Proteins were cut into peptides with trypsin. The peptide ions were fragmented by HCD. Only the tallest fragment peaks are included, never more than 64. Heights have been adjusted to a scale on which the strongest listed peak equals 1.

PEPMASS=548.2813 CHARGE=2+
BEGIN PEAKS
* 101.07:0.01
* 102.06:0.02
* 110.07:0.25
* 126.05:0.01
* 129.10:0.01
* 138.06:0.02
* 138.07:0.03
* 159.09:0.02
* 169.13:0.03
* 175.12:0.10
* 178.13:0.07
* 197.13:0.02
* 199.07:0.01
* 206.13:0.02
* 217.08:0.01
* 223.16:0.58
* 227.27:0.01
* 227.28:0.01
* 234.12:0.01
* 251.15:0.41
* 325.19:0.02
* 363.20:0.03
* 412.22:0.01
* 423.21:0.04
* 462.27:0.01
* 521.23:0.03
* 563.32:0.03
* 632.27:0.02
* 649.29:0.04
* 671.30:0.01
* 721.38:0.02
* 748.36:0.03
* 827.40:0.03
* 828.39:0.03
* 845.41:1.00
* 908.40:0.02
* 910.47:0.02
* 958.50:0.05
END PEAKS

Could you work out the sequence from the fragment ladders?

The precursor ion at m/z 548.2813 carries charge 2+, so its neutral mass is 1094.548 Da.

Starting from water plus a proton (19.018), the y series reads from the C-terminus:
y1 175.12: +156.10 = R
y(n) 521.23: +346.11 = a stretch that the mass alone does not identify
y(n) 649.29: +128.06 = Q
y(n) 748.36: +99.07 = V
y(n) 845.41: +97.05 = P
y(n) 958.50: +113.09 = L/I
Beyond the last y ion, up to the whole peptide (MH+): 137.06 = H

Result: HLPVQ<gap 346.11>R, incomplete where a mass is shown. Leu and Ile weigh the same, so both are written L.

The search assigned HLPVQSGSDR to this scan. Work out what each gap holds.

346.11: SGSD, 346.112 by calculation
Whole peptide: calculated 1094.547 Da, measured 1094.548.

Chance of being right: 99%
Peak identities: 175.12: y1 | 521.23: y5 | 649.29: y6 | 748.36: y7 | 845.41: y8 | 423.21: y8^2 | 958.50: y9 | 251.15: b2 | 632.27: y6-NH3 | 827.40: y8-H2O | 828.39: y8-NH3 | 223.16: a2 | 169.13: internal PV-CO | 197.13: internal PV | 325.19: internal PVQ | 412.22: internal PVQS | 101.07: immonium Q | 110.07: immonium H